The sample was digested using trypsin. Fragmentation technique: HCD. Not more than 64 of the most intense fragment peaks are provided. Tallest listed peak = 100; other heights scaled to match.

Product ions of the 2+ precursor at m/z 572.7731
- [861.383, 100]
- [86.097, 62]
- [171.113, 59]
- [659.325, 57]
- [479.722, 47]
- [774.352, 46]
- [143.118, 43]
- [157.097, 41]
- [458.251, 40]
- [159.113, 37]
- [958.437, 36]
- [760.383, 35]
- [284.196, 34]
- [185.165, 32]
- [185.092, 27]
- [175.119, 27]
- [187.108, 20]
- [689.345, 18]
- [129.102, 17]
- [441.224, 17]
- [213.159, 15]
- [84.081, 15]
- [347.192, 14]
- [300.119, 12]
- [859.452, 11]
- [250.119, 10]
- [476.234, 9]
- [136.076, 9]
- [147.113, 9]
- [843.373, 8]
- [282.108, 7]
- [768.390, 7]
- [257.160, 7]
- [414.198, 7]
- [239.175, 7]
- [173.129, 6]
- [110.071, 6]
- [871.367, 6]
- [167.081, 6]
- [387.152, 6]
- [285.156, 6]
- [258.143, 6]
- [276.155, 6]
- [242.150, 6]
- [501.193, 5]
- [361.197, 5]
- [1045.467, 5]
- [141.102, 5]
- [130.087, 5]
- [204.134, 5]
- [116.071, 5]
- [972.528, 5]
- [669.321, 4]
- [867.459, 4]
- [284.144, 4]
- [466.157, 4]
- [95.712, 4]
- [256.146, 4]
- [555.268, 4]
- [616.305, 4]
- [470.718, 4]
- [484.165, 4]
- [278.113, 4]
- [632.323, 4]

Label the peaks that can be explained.
int SP-CO = 157.097 | a_2+ = 159.113 | int SP-H2O = 167.081 | y_1+ = 175.119 | int SP = 185.092 | b_2+ = 187.108 | int PSD-H2O = 282.108 | int PSD = 300.119 | y_2+ = 361.197 | int SPSD = 387.152 | y_3-NH3+ = 441.224 | y_3+ = 458.251 | y_8-H2O++ = 470.718 | y_8++ = 479.722 | int PSDSN = 501.193 | y_4-NH3+ = 555.268 | y_5+ = 659.325 | y_6+ = 774.352 | y_7-H2O+ = 843.373 | y_7+ = 861.383 | y_8+ = 958.437 | y_9+ = 1045.467

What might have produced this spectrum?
{"VSPSDSNPWR": 0.99}
Looks chimeric with: AVLVAGGVEAEK (2+, m/z 571.82): y_1+ = 147.113 | b_2+ = 171.113 | y_2+ = 276.155 | b_3+ = 284.196 | y_3+ = 347.192 | y_4+ = 476.234 | y_6+ = 632.323 | y_7+ = 689.345 | y_8+ = 760.383 | y_9+ = 859.452